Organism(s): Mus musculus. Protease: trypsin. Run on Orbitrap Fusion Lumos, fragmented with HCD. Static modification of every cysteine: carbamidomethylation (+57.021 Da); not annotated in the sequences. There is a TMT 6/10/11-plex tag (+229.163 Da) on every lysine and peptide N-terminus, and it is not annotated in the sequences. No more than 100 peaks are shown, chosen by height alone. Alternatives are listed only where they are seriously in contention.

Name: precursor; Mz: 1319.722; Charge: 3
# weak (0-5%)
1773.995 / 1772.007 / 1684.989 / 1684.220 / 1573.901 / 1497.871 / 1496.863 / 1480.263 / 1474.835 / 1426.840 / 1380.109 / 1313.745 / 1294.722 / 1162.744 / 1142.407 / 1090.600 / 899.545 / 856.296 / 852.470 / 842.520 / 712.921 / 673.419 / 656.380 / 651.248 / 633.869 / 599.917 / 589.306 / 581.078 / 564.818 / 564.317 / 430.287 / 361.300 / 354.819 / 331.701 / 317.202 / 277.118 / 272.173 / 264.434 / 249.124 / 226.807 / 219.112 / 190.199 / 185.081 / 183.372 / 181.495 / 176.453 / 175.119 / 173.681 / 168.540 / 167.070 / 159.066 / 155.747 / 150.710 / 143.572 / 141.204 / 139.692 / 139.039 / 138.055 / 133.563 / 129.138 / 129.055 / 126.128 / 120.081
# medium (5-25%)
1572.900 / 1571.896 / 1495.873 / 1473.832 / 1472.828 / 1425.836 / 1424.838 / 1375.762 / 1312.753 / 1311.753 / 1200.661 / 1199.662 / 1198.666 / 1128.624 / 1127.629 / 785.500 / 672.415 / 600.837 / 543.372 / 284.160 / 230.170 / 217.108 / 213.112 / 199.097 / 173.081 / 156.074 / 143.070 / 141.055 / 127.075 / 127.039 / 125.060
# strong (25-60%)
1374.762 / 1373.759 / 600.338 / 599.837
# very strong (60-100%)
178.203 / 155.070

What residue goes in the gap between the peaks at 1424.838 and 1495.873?
The interval measures 71.035 and matches alanine (A), residue mass 71.037.

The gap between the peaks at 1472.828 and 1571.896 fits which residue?
Measured gap 99.068 versus residue mass 99.068: a match to valine (V).

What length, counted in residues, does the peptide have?
The peptide has 37 residues.

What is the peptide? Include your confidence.
SLLELGGNNAIIAFEDADLSLVVPSVLFAAVGTAGQR
Probability correct: 99%
Competing matches: none

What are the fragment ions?
175.119 y1, 589.306 y6, 1090.600 y11, 1373.759 y14, 1472.828 y15, 1571.896 y16, 1684.989 y17, 317.202 b1, 430.287 b2, 543.372 b3, 672.415 b4, 785.500 b5, 842.520 b6, 899.545 b7, 1127.629 b9, 1198.666 b10, 1311.753 b11, 1424.838 b12, 1495.873 b13, 1294.722 b11-17, 284.160 int VPS, 120.081 immonium F, 230.170 cleaved tag, 126.128 reporter, 129.138 reporter, 673.419 b4 M+1, 1128.624 b9 M+1, 1199.662 b10 M+1, 1200.661 b10 M+2, 1312.753 b11 M+1, 1313.745 b11 M+2, 1374.762 y14 M+1, 1375.762 y14 M+2, 1425.836 b12 M+1, 1426.840 b12 M+2, 1473.832 y15 M+1, 1474.835 y15 M+2, 1572.900 y16 M+1, 1573.901 y16 M+2